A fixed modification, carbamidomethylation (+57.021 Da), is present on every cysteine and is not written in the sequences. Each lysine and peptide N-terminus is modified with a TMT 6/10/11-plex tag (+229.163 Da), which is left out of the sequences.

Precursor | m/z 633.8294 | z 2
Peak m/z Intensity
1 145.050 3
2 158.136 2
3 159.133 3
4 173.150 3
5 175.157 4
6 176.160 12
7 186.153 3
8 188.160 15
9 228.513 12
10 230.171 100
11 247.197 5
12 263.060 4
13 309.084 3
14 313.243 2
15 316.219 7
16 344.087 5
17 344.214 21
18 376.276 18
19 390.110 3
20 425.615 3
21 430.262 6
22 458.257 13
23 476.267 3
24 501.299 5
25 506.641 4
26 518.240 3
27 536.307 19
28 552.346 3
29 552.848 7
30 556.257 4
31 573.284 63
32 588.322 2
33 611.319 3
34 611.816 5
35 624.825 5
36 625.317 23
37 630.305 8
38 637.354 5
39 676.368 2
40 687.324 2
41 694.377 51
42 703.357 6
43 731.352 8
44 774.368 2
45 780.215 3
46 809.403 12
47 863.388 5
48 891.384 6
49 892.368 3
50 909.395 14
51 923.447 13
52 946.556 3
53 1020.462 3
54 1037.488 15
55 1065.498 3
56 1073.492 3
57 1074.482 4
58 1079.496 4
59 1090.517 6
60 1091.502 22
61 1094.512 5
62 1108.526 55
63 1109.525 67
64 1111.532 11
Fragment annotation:
intact tag	230.171
a1	316.219
b1	344.214
y1	376.276
a2	430.262
b2	458.257
y2	536.307
b3-NH3	556.257
b3	573.284
precursor-H2O^2+	624.825
precursor-NH3^2+	625.317
b4	630.305
y3	637.354
y4-H2O	676.368
y4	694.377
a5	703.357
b5	731.352
y5	809.403
a6	863.388
b6	891.384
y6	923.447
Sequences that fit:
- NNDGTCK	99%
Mods: only the fixed ones
Chemical formula: C45[13C]8H89N13[15N]2O18S
Monoisotopic mass: 1265.6440 Da
Share of listed intensity explained: 54%
Bonds covered: 6 of 6
Neutral mass: 1265.644 Da

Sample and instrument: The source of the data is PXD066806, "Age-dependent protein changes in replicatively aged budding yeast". Sample source (organism): Saccharomyces cerevisiae. Experimental condition: strain: BY4743 (diploid); material: isolated nuclei. Protein digestion was performed with trypsin. Spectra from Q Exactive.